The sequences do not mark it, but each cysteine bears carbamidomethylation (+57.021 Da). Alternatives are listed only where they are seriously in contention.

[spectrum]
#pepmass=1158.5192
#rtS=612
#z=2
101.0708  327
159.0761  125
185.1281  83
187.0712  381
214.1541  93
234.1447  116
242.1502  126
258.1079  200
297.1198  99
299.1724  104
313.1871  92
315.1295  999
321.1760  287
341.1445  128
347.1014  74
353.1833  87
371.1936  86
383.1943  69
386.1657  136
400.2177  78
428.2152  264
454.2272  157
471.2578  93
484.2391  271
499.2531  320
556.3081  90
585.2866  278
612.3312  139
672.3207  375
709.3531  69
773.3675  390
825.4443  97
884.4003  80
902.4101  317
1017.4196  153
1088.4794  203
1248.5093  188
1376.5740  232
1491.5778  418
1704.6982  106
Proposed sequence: GEQIALNVDGACADETSTYSSK - almost certain
Formula: C94H150N26O40S; Explained intensity: 92%; Cleavages seen: 16 of 21; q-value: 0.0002; Precursor neutral mass: 2315.024 Da; Order taken from the database: G1-E2, N7-V8, G10-A11, A13-D14, S21-K22
Fragment annotation: imm. Q at 101.0708, a2 at 159.0761, int(IA) at 185.1281, b2 at 187.0712, int(QI-CO) at 214.1541, y2 at 234.1447, int(QI) at 242.1502, int(EQ) at 258.1079, b3-H2O at 297.1198, int(ALN) at 299.1724, int(QIA) at 313.1871, b3 at 315.1295, y3 at 321.1760, int(CAD) at 347.1014, int(EQI-H2O) at 353.1833, int(EQI) at 371.1936, int(NVDG) at 386.1657, a4 at 400.2177, b4 at 428.2152, a5 at 471.2578, y4 at 484.2391, b5 at 499.2531, y5 at 585.2866, b6 at 612.3312, y6 at 672.3207, b7-NH3 at 709.3531, y7 at 773.3675, b8 at 825.4443, y8-H2O at 884.4003, y8 at 902.4101, y10 at 1088.4794, y11 at 1248.5093, y13 at 1376.5740, y14 at 1491.5778, y16 at 1704.6982

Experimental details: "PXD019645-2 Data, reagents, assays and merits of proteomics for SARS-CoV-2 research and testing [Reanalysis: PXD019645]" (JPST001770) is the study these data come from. Cleavage enzyme: trypsin. Run on Orbitrap Fusion Lumos.